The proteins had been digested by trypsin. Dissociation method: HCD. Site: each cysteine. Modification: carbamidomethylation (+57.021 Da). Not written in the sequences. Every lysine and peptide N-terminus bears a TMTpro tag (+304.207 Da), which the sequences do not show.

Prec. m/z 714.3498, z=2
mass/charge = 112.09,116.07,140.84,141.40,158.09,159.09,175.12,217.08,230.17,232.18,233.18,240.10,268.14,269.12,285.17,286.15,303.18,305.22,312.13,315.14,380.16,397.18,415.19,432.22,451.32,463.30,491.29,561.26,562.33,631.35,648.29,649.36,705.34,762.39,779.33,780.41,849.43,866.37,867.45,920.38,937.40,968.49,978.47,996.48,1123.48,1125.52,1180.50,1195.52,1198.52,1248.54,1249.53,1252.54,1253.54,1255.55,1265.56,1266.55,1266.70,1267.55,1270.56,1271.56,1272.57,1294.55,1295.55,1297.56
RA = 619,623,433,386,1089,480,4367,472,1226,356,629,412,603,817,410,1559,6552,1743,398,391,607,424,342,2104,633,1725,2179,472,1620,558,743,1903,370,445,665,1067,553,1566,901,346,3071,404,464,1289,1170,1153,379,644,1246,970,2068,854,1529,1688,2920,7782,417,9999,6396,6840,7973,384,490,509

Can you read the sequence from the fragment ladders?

The precursor sits at m/z 714.3498 with charge 2+, so the neutral mass is 1426.685 Da.

y series, reading in from the C-terminus, initial value water plus a proton (19.018):
y1 175.12: +156.10 = R
y2 303.18: +128.06 = Q
y3 432.22: +129.04 = E
y4 561.26: +129.04 = E
y5 648.29: +87.03 = S
y6 779.33: +131.04 = M
y7 866.37: +87.04 = S
y8 937.40: +71.03 = A
From the final y ion to the full peptide (MH+): 490.29 = W with the terminal +304.21

b ladder (N-terminus first), start = proton (1.007):
b1 491.29: +490.28 = W with the terminal +304.21
b2 562.33: +71.04 = A
b3 649.36: +87.03 = S
b4 780.41: +131.05 = M
b6 996.48: +216.07 = a gap that may be D + T, or E + S (this step gives no order)
b7 1125.52: +129.04 = E
Last b ion to whole peptide (MH+, less water): 284.16 = a gap that may be Q + R (this step gives no order)

Record: peptide WASMSEEQR, matched; mass 1426.684 Da, calculated.

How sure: confident
Assigned peaks: y2 at 303.18, y1 at 175.12, y8 at 937.40, b1 at 491.29, y3 at 432.22, b3 at 649.36, whole tag at 305.22, a1 at 463.30, b2 at 562.33, y7 at 866.37, y2-NH3 at 286.15, b6 at 996.48, b7 at 1125.52, y1-NH3 at 158.09, b4 at 780.41, y5 at 648.29, y6 at 779.33, Imm-R-NH3 at 112.09, b3-H2O at 631.35, b5-H2O at 849.43, Imm-W at 159.09, y4 at 561.26, b6-H2O at 978.47, b4-H2O at 762.39, y2-H2O at 285.17, a6 at 968.49, precursor-H2O++ at 705.34, y8-NH3 at 920.38, y3-NH3 at 415.19